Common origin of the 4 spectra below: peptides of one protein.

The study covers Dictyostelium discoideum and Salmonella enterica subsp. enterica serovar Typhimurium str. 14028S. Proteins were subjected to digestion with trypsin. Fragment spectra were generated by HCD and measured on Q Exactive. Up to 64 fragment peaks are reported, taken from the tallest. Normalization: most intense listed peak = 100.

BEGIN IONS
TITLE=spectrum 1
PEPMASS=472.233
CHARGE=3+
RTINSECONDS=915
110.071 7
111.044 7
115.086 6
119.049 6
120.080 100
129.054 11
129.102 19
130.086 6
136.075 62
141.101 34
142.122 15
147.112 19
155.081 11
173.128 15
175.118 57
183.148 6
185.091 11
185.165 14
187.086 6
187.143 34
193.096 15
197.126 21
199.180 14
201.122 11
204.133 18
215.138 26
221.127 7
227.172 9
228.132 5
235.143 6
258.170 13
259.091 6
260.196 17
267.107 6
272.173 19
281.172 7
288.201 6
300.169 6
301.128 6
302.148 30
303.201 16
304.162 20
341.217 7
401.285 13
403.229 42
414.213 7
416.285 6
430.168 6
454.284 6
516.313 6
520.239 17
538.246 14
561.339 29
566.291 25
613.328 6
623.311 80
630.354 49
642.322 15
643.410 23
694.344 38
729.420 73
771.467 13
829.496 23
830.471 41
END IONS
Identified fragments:
175.118,y1 +R
304.162,y2 +E
403.229,y3 +V
566.291,y4 +Y
623.311,y5 +G
694.344,y6 +A
259.091,b2 +EE
120.080,F immonium
136.075,Y immonium
Possible identities:
  EELTTFAGYVER - near certain, 99%

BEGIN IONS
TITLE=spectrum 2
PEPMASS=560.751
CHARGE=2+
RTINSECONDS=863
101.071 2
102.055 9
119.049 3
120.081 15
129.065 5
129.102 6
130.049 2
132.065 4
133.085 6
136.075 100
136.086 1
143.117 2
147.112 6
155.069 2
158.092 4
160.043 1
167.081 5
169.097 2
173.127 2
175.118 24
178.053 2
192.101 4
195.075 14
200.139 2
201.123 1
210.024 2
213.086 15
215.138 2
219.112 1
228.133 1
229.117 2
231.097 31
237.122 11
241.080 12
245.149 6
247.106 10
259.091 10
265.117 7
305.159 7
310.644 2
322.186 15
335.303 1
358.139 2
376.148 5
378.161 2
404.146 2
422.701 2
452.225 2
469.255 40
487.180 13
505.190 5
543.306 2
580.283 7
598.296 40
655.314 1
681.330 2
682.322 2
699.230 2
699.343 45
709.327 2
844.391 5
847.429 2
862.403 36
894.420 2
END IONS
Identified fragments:
175.118,y1 +R
322.186,y2 +F
469.255,y3 +F
598.296,y4 +E
699.343,y5 +T
862.403,y6 +Y
259.091,b2 +EE
158.092,y1-NH3
305.159,y2-NH3
452.225,y3-NH3
580.283,y4-H2O
681.330,y5-H2O
682.322,y5-NH3
844.391,y6-H2O
422.701,y6-H2O^2
241.080,b2-H2O
404.146,b3-H2O
505.190,b4-H2O
102.055,a1
231.097,a2
237.122,int YT-CO
247.106,int YT-H2O
265.117,int YT
120.081,F immonium
136.075,Y immonium
Possible identities:
  EEYTEFFR - near certain, 99%

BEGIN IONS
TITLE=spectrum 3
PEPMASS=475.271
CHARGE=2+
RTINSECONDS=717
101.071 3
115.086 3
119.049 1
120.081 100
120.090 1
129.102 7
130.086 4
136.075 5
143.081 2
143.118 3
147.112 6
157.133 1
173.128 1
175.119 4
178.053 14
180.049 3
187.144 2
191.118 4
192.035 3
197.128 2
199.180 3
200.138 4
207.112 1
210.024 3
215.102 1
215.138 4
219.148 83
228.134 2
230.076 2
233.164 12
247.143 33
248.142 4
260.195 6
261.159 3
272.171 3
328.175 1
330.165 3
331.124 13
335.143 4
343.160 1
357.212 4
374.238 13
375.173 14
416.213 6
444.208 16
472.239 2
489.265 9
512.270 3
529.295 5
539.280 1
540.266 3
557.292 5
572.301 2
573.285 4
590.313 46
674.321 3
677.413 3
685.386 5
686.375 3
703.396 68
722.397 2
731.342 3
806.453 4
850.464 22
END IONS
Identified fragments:
147.112,y1 +K
260.195,y2 +L
374.238,y3 +N
489.265,y4 +D
590.313,y5 +T
703.396,y6 +I
850.464,y7 +F
247.143,b2 +VF
129.102,y1-H2O
130.086,y1-NH3
357.212,y3-NH3
472.239,y4-NH3
572.301,y5-H2O
573.285,y5-NH3
685.386,y6-H2O
686.375,y6-NH3
219.148,a2
187.144,int IT-CO
197.128,int IT-H2O
200.138,int NL-CO
215.138,int IT
228.134,int NL
230.076,int DN
233.164,int FI-CO
261.159,int FI
330.165,int ITD
331.124,int TDN
343.160,int DNL
444.208,int ITDN
120.081,F immonium
Possible identities:
  VFITDNLK - near certain, 99%

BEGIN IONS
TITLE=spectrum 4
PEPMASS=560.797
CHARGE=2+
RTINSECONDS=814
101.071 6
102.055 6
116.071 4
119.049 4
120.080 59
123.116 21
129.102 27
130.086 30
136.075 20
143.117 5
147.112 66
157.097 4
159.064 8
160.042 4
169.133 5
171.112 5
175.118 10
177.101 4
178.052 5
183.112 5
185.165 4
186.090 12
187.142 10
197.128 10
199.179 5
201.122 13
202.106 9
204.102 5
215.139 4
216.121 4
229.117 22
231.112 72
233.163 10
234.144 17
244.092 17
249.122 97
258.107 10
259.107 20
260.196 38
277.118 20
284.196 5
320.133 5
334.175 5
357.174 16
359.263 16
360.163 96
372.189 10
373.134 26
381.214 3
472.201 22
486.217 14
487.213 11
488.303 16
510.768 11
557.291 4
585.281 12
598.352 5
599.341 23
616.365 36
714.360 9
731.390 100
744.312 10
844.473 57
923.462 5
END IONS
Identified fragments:
147.112,y1 +K
260.196,y2 +I
359.263,y3 +V
488.303,y4 +E
616.365,y5 +Q
731.390,y6 +D
844.473,y7 +L
277.118,b2 +EF
129.102,y1-H2O
130.086,y1-NH3
598.352,y5-H2O
599.341,y5-NH3
714.360,y6-NH3
259.107,b2-H2O
372.189,b3-H2O
487.213,b4-H2O
744.312,b6-H2O
102.055,a1
249.122,a2
201.122,int LD-CO
229.117,int LD
244.092,int DQ
258.107,int QE
357.174,int LDQ
373.134,int DQE
472.201,int DQEV
486.217,int LDQE
101.071,Q immonium
120.080,F immonium
Possible identities:
  EFLDQEVIK - near certain, 99%

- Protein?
  Endoplasmin homolog (grp94, Q9NKX1, Dictyostelium discoideum).

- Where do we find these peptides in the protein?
  EFLDQEVIK (232-240), EEYTEFFR (333-340), VFITDNLK (394-401), EELTTFAGYVER (499-510).

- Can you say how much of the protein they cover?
  Together they cover 37 out of 768 residues (5%).